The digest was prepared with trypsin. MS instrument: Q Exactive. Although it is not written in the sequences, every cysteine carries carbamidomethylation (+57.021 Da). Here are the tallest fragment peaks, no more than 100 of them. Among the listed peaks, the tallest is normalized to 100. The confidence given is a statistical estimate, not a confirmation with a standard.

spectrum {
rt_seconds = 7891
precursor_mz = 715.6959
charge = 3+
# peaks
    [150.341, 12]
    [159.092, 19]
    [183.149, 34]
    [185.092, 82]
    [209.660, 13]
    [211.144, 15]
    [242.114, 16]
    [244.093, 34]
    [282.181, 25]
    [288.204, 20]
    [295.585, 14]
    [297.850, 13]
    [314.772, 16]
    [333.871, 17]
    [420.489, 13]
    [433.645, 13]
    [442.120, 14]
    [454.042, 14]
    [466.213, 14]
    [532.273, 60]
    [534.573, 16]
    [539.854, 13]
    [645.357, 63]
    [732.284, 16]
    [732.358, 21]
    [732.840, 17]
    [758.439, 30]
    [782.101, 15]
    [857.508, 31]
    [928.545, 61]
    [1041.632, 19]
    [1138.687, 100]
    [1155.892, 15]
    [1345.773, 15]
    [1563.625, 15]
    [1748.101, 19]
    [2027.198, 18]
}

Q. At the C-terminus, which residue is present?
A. R, that is, arginine.

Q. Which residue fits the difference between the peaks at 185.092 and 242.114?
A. Observed difference: 57.022. Matching residue: glycine (G). Residue mass: 57.021.

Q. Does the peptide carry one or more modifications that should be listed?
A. Yes, the peptide is modified: acetylation on the N-terminus.

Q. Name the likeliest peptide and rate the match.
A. [+42.0106]-AAGDGDDSLYPIAVLIDELR
Reliability: 99%

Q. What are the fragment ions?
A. 288.204 y2 | 532.273 y4 | 645.357 y5 | 758.439 y6 | 857.508 y7 | 928.545 y8 | 1041.632 y9 | 1138.687 y10 | 185.092 b2 | 242.114 b3 | 183.149 internal PI-CO | 211.144 internal PI | 244.093 internal AGD | 282.181 internal PIA

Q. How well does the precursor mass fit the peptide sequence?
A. By calculation the m/z is 715.6952, which means an error of +1.0 ppm.

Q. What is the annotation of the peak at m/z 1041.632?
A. It is y9 at m/z 1041.632: the last 9 residues (IAVLIDELR), charge 1+.